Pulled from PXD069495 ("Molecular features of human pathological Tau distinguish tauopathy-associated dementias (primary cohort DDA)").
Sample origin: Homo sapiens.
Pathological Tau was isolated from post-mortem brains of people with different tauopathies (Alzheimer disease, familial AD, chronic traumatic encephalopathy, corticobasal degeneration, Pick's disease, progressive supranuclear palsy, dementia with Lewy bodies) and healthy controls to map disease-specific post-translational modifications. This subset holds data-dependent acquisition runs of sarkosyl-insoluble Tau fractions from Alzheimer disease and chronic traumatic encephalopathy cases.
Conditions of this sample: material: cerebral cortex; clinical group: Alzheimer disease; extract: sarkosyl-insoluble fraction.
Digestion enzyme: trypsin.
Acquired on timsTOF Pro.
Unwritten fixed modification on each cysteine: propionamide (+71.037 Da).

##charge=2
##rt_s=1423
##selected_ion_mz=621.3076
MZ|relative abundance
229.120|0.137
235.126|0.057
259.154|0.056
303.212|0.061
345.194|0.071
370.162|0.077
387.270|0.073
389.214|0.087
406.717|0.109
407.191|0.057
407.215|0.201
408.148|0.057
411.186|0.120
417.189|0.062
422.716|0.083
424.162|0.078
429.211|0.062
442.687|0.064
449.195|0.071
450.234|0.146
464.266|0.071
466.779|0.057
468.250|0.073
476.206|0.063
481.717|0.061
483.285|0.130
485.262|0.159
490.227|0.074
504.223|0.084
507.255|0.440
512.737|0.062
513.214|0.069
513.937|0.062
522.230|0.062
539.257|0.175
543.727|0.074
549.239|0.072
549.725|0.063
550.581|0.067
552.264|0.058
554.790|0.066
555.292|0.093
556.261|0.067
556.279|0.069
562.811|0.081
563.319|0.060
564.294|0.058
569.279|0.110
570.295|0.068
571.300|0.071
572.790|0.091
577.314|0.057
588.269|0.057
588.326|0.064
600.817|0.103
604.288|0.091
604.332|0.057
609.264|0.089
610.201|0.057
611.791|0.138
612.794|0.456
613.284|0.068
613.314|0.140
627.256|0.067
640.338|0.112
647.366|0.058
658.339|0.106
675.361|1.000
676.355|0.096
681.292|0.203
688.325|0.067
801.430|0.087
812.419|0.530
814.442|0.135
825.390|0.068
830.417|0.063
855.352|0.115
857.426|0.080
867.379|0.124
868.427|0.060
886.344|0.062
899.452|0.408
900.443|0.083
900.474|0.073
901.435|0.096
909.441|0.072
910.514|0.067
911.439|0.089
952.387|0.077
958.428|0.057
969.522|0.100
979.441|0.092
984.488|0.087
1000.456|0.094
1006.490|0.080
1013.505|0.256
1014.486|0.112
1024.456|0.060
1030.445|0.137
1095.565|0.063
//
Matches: {"DLNSHNCLVR": 0.99}
PTMs: only the fixed ones; Precursor error: +1.9 ppm; Matched intensity: 39%; Cleavages seen: 6 of 9; Protein match: LIM domain kinase 1 (LIMK1, P53667); Residues: 460-469; Species: Homo sapiens; Observed mass: 1240.601 Da; Stretches of unproven order: D1-L2, L8-R10
Interpreted peaks:
ion	m/z
b2	229.120
y3	387.270
y6^2	406.717
y7^2	450.234
b8-17^2	476.206
y8^2	507.255
b5-18	549.239
y9-18^2	554.790
y9-17^2	555.292
parent-17^2	612.794
y5-17	658.339
y5	675.361
b6	681.292
y6	812.419
b7	855.352
y7	899.452
y8	1013.505